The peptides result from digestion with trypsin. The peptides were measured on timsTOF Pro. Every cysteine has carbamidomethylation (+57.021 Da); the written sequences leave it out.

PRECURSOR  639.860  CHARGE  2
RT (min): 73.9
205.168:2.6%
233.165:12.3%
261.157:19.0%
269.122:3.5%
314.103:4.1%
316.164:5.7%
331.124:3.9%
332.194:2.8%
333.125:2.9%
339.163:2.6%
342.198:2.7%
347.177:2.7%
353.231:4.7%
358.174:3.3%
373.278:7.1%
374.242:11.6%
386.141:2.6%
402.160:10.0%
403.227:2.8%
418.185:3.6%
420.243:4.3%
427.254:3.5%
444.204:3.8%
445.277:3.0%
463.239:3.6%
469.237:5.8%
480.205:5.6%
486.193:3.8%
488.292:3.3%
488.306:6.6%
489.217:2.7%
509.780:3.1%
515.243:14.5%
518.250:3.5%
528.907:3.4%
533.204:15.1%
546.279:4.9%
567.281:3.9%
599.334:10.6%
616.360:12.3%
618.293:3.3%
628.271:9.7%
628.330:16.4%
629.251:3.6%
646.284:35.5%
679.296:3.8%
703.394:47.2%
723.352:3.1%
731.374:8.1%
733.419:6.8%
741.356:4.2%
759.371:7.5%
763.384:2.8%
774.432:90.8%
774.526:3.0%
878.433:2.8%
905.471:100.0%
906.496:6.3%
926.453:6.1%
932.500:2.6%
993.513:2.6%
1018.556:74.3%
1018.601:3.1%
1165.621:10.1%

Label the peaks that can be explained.
373.278 is y3, 488.306 is y4, 616.360 is y5, 703.394 is y6, 774.432 is y7, 905.471 is y8, 1018.556 is y9, 509.780 is y9^2, 1165.621 is y10, 261.157 is b2, 374.242 is b3, 599.334 is y5-NH3, 233.165 is a2, 331.124 is int(SQD), 342.198 is int(DII), 402.160 is int(ASQD), 444.204 is int(SQDI)

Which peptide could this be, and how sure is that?
LFLMASQDIIK (very high, 99%)

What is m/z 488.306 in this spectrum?
m/z 488.306 is y4: the last 4 residues (DIIK), charge 1+.

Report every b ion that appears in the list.
b2 and b3.